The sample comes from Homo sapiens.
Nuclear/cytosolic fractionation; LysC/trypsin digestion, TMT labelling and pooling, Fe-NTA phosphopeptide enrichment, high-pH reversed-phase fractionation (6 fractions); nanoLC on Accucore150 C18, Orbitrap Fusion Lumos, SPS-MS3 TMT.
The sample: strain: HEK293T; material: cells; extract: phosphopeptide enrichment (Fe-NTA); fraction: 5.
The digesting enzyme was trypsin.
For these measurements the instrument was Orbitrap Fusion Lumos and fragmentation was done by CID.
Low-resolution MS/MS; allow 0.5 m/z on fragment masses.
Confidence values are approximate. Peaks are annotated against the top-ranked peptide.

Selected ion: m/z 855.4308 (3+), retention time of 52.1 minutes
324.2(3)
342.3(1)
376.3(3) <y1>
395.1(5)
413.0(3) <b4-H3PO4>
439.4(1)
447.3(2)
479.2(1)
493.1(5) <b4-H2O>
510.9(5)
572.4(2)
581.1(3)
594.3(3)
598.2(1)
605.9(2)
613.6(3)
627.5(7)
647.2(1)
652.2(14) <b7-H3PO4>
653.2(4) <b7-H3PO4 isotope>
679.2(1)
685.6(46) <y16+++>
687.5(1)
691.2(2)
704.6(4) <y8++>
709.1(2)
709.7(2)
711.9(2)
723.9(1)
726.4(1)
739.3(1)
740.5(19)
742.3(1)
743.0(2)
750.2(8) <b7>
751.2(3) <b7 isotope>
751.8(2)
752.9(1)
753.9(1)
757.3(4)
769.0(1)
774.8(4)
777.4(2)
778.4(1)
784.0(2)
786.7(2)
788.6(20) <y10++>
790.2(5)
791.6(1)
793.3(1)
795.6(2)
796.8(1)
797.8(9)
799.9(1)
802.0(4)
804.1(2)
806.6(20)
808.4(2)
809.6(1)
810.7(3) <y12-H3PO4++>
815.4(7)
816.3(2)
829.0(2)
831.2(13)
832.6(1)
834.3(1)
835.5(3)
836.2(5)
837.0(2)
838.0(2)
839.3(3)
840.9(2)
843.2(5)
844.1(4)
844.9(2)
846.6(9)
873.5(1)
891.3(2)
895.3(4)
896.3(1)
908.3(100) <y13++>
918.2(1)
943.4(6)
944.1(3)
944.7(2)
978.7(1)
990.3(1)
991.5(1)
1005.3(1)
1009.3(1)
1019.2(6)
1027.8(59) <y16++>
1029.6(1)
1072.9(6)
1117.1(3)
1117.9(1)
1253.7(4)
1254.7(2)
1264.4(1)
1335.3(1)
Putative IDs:
1. [+42.0106]-S[+79.9663]ETAPAAPAAPAPAEK[+229.1629]T[+79.9663]PVK[+229.1629] 85%
2. [+42.0106]-SET[+79.9663]APAAPAAPAPAEK[+229.1629]T[+79.9663]PVK[+229.1629] 15%
Modifications: acetylation on the N-terminus, phosphorylation on S1, a TMT 6/10/11-plex tag on K16, phosphorylation on T17 and a TMT 6/10/11-plex tag on K20; Error: -1.4 ppm; Explained intensity: 51%; Cleavages seen: 5 of 19; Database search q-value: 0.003; Protein match: Histone H1.4 (H1-4, P10412); Species: Homo sapiens; Observed mass: 2563.271 Da; Residues whose order the peaks leave open: S1-A4, P5-A7, P8-A10, P11-A12, P13-V19